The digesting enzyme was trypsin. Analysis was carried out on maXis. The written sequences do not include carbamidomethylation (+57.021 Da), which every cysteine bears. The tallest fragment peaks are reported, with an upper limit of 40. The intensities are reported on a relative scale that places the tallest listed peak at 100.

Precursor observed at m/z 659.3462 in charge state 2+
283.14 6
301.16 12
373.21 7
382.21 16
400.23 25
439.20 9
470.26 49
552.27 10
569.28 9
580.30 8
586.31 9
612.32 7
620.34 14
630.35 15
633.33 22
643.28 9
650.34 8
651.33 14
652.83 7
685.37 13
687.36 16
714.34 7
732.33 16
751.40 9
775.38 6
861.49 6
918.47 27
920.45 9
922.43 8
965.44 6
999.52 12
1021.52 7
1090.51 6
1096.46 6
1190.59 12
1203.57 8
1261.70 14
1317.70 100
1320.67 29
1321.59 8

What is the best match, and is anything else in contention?
GDKVWVYPPEK
ID confidence: 99%

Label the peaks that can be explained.
b3-H2O = 283.14, b3 = 301.16, y3 = 373.21, b4-H2O = 382.21, y4 = 470.26, b5-NH3 = 569.28, b5 = 586.31, y5 = 633.33, p-H2O(2+) = 650.34, b6 = 685.37, y7 = 918.47, y8-H2O = 999.52

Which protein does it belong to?
Hemopexin (HPX, P02790), residues 113 to 123.

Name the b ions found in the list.
b3, b5 and b6.

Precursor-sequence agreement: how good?
Taking 659.3455 as the calculated m/z, the error equals +1.0 ppm.

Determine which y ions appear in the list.
y3, y4, y5 and y7.